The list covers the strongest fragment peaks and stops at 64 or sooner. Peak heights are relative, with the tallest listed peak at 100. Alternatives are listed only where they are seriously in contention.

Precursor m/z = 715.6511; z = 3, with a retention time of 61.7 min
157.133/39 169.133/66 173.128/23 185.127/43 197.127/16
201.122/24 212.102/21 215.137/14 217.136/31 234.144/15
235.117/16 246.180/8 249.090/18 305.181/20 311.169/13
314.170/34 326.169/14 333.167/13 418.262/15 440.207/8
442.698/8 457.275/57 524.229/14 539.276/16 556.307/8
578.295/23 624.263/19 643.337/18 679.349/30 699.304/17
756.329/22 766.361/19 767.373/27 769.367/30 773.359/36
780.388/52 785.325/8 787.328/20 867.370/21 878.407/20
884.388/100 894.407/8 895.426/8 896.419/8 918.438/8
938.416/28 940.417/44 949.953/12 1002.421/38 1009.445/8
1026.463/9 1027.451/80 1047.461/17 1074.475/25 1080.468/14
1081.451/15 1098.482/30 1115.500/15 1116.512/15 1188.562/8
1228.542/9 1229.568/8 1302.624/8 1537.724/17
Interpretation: VPVENC[Carbamidomethyl]GQYASC[Carbamidomethyl]TTC[Carbamidomethyl]LASK
Match probability: 98%
PTMs: carbamidomethylation on C6, carbamidomethylation on C12 and carbamidomethylation on C15; Formula: C87H141N25O32S3; Mass error: -1.0 ppm; Matched intensity: 51%; Measured neutral mass: 2143.931 Da
Peaks accounted for: 234.144 is y2, 305.181 is y3, 418.262 is y4, 578.295 is y5, 679.349 is y6, 780.388 is y7, 940.417 is y8, 1027.451 is y9, 1098.482 is y10, 197.127 is b2, 539.276 is b5, 699.304 is b6, 756.329 is b7, 884.388 is b8, 1047.461 is b9, 201.122 is y4-NH3^2+, 1009.445 is y9-H2O, 1080.468 is y10-H2O, 1081.451 is y10-NH3, 867.370 is b8-NH3, 169.133 is a2, 157.133 is internal LA-CO, 185.127 is internal LA, 326.169 is internal PVE

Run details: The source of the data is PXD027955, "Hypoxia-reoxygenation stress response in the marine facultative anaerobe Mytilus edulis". Taxon: Mytilus edulis. The digestion used trypsin. The data come from Q Exactive.